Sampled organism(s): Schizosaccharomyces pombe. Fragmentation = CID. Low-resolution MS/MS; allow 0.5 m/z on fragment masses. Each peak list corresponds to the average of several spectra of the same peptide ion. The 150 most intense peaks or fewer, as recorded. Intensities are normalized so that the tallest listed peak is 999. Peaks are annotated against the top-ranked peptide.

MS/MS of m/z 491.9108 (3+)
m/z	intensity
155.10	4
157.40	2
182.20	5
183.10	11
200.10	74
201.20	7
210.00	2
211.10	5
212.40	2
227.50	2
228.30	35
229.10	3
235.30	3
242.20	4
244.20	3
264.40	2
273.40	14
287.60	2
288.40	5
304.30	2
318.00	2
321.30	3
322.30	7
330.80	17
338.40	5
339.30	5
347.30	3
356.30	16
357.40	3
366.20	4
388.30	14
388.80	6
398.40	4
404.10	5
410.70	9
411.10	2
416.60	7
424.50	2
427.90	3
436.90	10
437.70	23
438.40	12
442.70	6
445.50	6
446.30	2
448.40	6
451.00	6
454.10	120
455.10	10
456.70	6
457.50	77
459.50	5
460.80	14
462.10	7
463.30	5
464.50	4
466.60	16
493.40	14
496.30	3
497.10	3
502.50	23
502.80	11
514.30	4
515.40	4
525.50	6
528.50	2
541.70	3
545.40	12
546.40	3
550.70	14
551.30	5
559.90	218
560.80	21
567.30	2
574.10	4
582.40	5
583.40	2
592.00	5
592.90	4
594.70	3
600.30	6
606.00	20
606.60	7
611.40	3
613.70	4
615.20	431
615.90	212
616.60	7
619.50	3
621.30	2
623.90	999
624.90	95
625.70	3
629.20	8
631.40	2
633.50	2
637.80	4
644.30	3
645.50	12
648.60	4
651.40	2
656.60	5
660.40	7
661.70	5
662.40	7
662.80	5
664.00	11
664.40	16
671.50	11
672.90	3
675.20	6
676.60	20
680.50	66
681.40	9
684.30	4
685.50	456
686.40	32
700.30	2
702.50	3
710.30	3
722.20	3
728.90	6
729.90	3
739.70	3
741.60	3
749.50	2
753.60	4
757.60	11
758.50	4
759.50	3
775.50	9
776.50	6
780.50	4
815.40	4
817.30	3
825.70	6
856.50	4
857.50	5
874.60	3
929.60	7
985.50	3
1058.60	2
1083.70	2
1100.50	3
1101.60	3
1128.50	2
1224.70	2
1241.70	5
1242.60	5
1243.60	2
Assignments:
623.90  y(10)++
615.20  y(10)-H2O++ or y(10)-NH3++
559.90  y(9)++
454.10  y(11)+++ or b(4)-NH3
200.10  a(2)
680.50  y(11)++
228.30  b(2)
502.50  y(8)++
437.70  y(7)++
Assignment: NLQDEVDDERLK, confident, 99%
Modifications: none
Molecular formula: C60H100N18O25
Calculated mass: 1472.7107 Da
Backbone bonds with an ion: 5 of 11
Source protein: Polyadenylate-binding protein, cytoplasmic and nuclear (pab1, P31209)
Position in protein: 370-381
Protein's organism: Schizosaccharomyces pombe
Order taken from the database: V6-K12